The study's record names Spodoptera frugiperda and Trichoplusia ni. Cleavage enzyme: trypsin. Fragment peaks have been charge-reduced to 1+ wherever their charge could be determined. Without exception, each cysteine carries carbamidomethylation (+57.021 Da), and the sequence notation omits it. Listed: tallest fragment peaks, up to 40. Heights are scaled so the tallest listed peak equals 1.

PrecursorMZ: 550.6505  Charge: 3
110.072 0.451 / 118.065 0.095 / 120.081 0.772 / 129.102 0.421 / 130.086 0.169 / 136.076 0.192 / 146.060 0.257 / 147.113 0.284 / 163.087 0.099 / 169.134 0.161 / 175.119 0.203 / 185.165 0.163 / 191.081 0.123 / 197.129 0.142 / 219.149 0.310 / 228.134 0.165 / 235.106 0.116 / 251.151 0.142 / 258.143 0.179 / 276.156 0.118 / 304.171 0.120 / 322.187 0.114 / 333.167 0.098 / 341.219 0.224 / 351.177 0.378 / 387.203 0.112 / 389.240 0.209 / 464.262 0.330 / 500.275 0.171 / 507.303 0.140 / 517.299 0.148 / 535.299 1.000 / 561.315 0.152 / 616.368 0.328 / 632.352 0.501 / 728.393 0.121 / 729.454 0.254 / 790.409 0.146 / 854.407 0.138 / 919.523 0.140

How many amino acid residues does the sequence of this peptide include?
The peptide has 14 residues.

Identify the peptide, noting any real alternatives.
NVHLAPVW[Trp->Kynurenin]LVQLEK
Confidence: fairly confident, 90%

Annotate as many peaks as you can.
ion	m/z
Imm-H	110.072
y1-H2O	129.102
y1-NH3	130.086
y1	147.113
internal-PV-CO	169.134
internal-PV	197.129
internal-VQ	228.134
internal-HL	251.151
y2-H2O	258.143
y2	276.156
internal-HLA	322.187
b3-H2O	333.167
internal-LVQ	341.219
b3	351.177
internal-PVW[Trp->Kynurenin]	387.203
y3	389.240
b4	464.262
y4-NH3	500.275
a5	507.303
y4	517.299
b5	535.299
y5	616.368
b6	632.352
y6	729.454
y7	919.523

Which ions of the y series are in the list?
y1, y2, y3, y4, y5, y6 and y7.

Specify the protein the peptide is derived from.
Dynein heavy chain, cytoplasmic (LOC118274050, A0A9R0EEP0, Spodoptera frugiperda), residues 4108 to 4121 (not unique: other genes encoding it, 3).